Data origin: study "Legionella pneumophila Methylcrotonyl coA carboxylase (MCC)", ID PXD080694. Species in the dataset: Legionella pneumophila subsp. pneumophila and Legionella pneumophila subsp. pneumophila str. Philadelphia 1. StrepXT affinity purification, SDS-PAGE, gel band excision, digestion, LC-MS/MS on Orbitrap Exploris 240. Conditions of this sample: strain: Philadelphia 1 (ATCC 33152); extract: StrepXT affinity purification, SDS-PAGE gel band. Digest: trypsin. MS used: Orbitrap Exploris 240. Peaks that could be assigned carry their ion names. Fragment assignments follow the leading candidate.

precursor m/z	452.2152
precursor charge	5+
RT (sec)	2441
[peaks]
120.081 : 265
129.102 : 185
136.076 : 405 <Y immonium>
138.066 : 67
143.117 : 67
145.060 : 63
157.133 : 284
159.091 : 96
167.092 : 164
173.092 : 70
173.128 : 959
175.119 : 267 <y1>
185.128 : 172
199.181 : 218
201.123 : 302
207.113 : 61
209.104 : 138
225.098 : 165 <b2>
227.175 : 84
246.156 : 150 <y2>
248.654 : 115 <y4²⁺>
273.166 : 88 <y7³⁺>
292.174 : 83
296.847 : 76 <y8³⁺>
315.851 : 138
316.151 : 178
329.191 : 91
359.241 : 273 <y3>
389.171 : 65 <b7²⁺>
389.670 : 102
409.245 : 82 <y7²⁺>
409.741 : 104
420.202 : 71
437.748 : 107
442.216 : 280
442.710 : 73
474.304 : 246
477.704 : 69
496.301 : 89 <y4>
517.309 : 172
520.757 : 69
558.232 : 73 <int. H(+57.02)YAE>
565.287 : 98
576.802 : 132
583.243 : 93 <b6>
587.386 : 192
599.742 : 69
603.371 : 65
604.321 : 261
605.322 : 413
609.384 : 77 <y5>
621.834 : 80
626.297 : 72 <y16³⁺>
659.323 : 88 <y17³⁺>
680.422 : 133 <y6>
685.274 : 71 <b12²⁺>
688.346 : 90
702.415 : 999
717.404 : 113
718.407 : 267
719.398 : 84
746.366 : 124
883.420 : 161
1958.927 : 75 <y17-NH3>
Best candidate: HSGVSDH(+57.02)YAENDAHALHLAR (prob. 35%); or HSGVSDHYAEND(+57.02)AHALHLAR (prob. 15%); or HSGVSDHYAE(+57.02)NDAHALHLAR (prob. 15%)
Precursor neutral mass: 2256.040 Da